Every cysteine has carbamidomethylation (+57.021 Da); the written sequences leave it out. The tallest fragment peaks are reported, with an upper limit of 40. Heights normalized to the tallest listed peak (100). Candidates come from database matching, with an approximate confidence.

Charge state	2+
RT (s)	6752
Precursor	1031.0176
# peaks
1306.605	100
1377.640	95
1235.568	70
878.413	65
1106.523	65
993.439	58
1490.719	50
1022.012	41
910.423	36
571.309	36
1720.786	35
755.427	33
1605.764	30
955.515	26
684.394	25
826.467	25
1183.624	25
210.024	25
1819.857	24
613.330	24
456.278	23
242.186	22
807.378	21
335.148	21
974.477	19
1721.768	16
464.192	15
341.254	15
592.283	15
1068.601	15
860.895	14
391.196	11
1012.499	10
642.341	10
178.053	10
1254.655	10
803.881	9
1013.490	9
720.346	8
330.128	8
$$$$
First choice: LKVDDLAAELDASQKECR
Match confidence: very high, 99%
PTMs: only the fixed ones
Bond coverage: 16 of 17
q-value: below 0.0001
Neutral mass: 2060.021 Da
Annotation: y11 at 1306.605 | y12 at 1377.640 | y10 at 1235.568 | y7 at 878.413 | y9 at 1106.523 | y8 at 993.439 | y13 at 1490.719 | prec-H2O++ at 1022.012 | y16++ at 910.423 | b5 at 571.309 | y15 at 1720.786 | b7 at 755.427 | y14 at 1605.764 | b9 at 955.515 | b6 at 684.394 | b8 at 826.467 | b11 at 1183.624 | y16 at 1819.857 | b4 at 456.278 | b2 at 242.186 | y6 at 807.378 | y2 at 335.148 | y17++ at 974.477 | y3 at 464.192 | b3 at 341.254 | y4 at 592.283 | b10 at 1068.601 | y15++ at 860.895 | b12 at 1254.655 | y5 at 720.346 | VDD internal at 330.128

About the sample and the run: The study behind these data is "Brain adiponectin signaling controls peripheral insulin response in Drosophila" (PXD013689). Sample: Drosophila melanogaster. The digesting enzyme was trypsin. MS/MS acquired on Q Exactive.